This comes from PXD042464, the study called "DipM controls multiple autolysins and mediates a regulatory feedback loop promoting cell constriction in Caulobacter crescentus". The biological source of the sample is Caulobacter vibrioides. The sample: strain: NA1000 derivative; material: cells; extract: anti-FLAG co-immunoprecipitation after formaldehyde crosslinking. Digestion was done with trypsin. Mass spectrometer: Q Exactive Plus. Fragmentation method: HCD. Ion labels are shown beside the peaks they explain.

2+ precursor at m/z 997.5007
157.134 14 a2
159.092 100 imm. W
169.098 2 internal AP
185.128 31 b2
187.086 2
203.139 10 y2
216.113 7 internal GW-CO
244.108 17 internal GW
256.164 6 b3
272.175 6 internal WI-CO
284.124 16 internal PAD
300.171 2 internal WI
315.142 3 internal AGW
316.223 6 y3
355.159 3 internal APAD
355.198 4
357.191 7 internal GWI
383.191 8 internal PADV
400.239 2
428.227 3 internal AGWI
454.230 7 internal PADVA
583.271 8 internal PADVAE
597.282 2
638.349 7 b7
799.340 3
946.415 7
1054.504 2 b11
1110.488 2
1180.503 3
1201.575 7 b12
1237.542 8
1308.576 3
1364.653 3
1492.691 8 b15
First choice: ALAPADVAESEFYAGWIAL
How sure: 0.99
Formula: C94H136N20O28 | Matched intensity: 88% | Bonds covered: 8 of 18 | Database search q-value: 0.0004 | From protein: Soluble lytic murein transglycosylase SdpA (sdpA, A0A0H3C7P1) | Protein's organism: Caulobacter vibrioides | Specificity: one end was not made by the enzyme | Stretches of unproven order: A1-L2, P4-V7, A8-E11, Y13-G15, A18-L19